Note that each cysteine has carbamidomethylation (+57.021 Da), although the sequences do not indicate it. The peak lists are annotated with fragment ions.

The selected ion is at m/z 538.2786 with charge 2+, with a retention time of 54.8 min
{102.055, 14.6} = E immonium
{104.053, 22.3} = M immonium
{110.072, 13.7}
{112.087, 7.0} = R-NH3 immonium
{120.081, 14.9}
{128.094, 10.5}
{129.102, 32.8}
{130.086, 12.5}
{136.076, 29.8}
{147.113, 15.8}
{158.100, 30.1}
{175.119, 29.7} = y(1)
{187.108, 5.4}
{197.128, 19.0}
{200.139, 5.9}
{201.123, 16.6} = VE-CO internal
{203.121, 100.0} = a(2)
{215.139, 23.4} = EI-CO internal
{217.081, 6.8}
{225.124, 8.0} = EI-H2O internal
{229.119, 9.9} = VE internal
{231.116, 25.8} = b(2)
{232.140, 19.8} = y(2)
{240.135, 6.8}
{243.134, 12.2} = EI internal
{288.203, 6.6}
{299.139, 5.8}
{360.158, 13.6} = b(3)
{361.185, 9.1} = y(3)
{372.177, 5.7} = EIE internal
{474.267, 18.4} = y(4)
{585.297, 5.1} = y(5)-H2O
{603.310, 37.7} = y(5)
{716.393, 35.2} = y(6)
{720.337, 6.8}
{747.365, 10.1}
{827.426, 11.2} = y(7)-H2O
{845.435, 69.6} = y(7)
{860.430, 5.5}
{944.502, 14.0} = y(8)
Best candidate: MVEIEIEGR
P(correct): 99%
PTMs: none
Calculated mass: 1074.5379 Da
Matched intensity: 68%
Bond coverage: 8 of 8
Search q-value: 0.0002
Protein match: Bromodomain-containing protein 1 (BRD1, O95696)
Location: 39-47
Stretches of unproven order: none

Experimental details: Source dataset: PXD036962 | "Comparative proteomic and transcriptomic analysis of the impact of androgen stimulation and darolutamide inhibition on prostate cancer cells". Sample source (organism): Homo sapiens. The digestion used trypsin. Fragmentation: HCD; instrument: Q Exactive Plus.